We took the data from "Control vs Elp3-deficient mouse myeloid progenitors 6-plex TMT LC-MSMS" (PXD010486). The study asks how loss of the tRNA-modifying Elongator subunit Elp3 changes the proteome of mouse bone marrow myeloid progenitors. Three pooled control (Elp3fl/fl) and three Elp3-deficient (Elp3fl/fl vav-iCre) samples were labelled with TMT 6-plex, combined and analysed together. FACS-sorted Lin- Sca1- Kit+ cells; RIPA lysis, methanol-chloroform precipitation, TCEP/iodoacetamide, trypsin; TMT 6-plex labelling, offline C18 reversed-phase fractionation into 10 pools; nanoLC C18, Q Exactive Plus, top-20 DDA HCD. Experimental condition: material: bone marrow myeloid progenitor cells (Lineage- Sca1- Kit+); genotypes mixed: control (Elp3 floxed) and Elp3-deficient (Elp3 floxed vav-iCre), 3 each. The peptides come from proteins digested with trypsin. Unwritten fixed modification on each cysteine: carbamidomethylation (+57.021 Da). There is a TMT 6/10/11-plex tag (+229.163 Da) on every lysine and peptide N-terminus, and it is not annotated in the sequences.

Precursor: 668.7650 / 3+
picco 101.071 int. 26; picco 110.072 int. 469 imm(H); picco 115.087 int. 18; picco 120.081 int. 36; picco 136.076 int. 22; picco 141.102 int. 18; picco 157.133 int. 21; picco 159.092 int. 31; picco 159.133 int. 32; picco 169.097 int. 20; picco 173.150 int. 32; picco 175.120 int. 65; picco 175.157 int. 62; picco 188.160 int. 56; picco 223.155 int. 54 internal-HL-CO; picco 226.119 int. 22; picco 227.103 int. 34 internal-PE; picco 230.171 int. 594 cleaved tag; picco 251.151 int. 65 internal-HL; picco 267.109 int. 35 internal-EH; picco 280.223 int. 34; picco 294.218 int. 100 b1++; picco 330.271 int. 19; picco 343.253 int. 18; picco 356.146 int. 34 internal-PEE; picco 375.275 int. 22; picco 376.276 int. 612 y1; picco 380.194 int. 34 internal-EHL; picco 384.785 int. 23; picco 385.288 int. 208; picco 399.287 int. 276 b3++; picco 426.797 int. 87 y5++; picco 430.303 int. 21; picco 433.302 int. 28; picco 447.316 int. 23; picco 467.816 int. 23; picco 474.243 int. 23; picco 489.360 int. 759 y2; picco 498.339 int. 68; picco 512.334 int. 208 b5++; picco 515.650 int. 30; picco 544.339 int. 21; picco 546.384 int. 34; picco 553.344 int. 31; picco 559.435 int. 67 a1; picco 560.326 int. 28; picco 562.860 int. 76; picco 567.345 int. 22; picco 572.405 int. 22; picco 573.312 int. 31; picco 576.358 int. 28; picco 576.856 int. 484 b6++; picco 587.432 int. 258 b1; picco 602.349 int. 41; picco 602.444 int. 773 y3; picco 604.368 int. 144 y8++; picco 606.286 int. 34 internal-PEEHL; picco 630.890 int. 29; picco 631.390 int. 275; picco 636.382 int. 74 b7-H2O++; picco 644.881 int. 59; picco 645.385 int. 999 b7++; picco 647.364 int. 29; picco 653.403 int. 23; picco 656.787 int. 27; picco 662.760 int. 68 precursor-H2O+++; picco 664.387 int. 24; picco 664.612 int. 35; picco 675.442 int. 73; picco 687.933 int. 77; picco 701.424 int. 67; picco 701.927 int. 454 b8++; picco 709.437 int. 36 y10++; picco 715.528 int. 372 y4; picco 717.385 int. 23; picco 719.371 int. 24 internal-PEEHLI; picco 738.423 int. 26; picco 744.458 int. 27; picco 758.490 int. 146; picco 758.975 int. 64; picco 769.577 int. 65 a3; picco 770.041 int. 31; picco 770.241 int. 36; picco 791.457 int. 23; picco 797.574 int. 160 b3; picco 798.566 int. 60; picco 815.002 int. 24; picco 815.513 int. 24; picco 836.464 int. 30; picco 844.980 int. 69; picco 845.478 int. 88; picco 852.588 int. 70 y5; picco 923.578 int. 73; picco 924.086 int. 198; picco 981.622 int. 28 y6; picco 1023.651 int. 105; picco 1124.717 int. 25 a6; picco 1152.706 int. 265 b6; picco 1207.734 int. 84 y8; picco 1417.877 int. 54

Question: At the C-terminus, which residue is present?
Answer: Lysine, K.

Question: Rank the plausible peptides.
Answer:
#1 KPIPEEHLILK: firm

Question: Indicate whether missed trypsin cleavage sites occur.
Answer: The peptide contains none.

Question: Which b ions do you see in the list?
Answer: b1, b3, b5, b6, b7 and b8.